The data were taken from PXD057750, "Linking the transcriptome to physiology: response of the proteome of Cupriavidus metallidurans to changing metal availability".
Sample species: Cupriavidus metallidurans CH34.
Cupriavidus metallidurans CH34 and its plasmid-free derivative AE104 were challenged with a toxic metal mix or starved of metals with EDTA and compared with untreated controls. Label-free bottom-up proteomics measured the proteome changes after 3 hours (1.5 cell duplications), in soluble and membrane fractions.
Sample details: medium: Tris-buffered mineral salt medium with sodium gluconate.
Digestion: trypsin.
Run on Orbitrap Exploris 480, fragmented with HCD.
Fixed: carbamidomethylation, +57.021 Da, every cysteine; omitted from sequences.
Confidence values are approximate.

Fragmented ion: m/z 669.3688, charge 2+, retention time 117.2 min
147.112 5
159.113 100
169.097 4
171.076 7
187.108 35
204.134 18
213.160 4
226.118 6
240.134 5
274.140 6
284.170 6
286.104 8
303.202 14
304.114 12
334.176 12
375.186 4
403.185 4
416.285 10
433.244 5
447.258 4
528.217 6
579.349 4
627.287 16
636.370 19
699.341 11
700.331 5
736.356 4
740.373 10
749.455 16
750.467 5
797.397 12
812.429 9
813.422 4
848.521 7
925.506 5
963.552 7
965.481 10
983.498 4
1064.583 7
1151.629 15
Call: SVSTDVLGYLVGK
Certainty: 0.99
Molecular formula: C60H100N14O20 | Calculated mass: 1336.7238 Da | Mass error: -0.6 ppm | Share of listed intensity explained: 71% | Protein's organism: Cupriavidus metallidurans | Specificity: one end was not made by the enzyme
Ion assignments:
159.113: a2
187.108: b2
636.370: y6
204.134: y2
749.455: y7
1151.629: y11
303.202: y3
334.176: int(LGY)
304.114: int(STD)
416.285: y4
286.104: int(STD-H2O)
848.521: y8
963.552: y9
274.140: b3
147.112: y1
433.244: int(VLGY)
403.185: int(VSTD)
169.097: b2-H2O
579.349: y5
213.160: int(VL)
375.186: b4
447.258: int(LGYL)